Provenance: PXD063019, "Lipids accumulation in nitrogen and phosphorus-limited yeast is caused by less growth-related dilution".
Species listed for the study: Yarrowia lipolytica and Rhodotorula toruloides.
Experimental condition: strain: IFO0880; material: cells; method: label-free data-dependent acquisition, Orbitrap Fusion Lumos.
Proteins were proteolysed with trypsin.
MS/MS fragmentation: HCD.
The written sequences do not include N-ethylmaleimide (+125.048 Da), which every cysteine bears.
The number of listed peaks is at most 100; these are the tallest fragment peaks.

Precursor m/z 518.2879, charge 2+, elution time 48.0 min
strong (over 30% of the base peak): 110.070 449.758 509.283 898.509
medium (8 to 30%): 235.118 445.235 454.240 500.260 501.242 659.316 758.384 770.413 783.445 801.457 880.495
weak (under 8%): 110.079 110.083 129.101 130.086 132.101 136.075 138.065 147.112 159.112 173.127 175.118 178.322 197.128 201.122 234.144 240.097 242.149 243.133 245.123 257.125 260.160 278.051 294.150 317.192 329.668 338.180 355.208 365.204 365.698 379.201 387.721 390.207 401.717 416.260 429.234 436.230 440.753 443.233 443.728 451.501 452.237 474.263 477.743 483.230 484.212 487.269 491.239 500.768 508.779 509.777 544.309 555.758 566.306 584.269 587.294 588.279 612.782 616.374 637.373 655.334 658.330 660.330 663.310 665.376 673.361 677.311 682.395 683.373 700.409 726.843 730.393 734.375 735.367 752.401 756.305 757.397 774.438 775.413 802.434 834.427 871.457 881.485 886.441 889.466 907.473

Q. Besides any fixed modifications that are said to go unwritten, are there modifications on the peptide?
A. No modification to report.

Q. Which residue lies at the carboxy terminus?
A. Residue: lysine (K).

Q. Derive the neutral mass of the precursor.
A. It is 1034.561 Da, since (m/z − 1.00728) × 2 gives that value.

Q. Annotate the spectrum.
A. 147.112 (y1 +K) | 234.144 (y2 +S) | 544.309 (y5 +PNV) | 700.409 (y6 +R) | 801.457 (y7 +T) | 898.509 (y8 +P) | 449.758 (y8++) | 235.118 (b2 +HP) | 802.434 (b7) | 401.717 (b7++) | 889.466 (b8 +S) | 445.235 (b8++) | 129.101 (y1-H2O) | 130.086 (y1-NH3) | 682.395 (y6-H2O) | 683.373 (y6-NH3) | 783.445 (y7-H2O) | 880.495 (y8-H2O) | 881.485 (y8-NH3) | 440.753 (y8-H2O++) | 474.263 (b4-H2O) | 871.457 (b8-H2O) | 436.230 (b8-H2O++) | 774.438 (a7) | 509.283 (precursor-H2O++) | 509.777 (precursor-NH3++) | 355.208 (PTR internal) | 566.306 (PTRPN internal) | 665.376 (PTRPNV internal) | 110.070 (immonium H)

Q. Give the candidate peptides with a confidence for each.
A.
1) HPTRPNVSK - 0.99

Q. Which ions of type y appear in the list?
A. y1, y2, y5, y6, y7 and y8.

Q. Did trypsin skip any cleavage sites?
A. No, none.

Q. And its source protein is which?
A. 37S ribosomal protein s24 (Rt10032_c12g4925, A0A511KKK5, Rhodotorula toruloides), residues 257 to 265 (other genes whose proteins hold it: 2).